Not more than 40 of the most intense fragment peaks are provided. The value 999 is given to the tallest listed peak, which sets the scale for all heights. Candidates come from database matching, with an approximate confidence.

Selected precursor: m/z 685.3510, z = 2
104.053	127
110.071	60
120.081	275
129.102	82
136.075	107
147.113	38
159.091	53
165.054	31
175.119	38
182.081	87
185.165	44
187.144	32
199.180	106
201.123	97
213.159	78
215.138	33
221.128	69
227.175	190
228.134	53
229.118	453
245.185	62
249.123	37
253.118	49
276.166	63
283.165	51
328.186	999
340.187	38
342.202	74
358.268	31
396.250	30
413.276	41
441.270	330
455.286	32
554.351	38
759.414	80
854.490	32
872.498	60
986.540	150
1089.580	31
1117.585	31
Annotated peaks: 182.081 y1 +Y | 253.118 y2 +A | 759.414 b6 | 872.498 b7 +L | 986.540 b8 +N | 1117.585 b9 +M | 854.490 b7-18 | 1089.580 a9 | 104.053 M immonium | 120.081 F immonium | 136.075 Y immonium
Candidates, best first:
#1 FRLDNLLNMAY - 0.90
Elemental formula: C62H96N16O17S
Observed mass: 1368.687 Da

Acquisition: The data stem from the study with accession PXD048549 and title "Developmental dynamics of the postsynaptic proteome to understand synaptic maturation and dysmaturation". Organisms in this study: Callithrix jacchus and Mus musculus. The peptides come from proteins digested with trypsin. Spectra were acquired by HCD fragmentation; the instrument was Q Exactive HF-X.